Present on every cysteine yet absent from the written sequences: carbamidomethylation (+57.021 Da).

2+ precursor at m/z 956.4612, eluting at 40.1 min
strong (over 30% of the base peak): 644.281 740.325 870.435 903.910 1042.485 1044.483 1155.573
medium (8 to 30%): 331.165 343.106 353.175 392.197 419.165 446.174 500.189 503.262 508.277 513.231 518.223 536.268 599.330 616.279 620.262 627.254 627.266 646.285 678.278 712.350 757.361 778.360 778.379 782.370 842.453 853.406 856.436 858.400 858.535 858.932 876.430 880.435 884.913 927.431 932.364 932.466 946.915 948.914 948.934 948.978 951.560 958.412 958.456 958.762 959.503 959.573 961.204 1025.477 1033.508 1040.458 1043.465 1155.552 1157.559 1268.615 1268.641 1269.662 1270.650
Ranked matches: {"ANQCAVLIYTSGTTGMPK": "90%"}
Modifications: only the fixed ones
Formula: C81H134N22O27S2
Calculated mass: 1910.9230 Da
Mass error: -7.9 ppm
Intensity explained: 27%
Bond coverage: 5 of 17
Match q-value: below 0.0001
Neutral mass: 1910.908 Da
Residues whose order the peaks leave open: A1-V6, S11-K18
Explained peaks: {"y10-NH3++": 513.231, "b6-NH3+": 627.254, "b6+": 644.281, "b7+": 757.361, "y8+": 778.379, "a8+": 842.453, "b8+": 870.435, "y10-NH3+": 1025.477, "b9+": 1033.508, "y10+": 1042.485, "y11+": 1155.573, "y12+": 1268.641}

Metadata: Experimental condition: organism: Macaca fascicularis; material: sperm. Protease: trypsin. Acquisition was done on timsTOF Pro.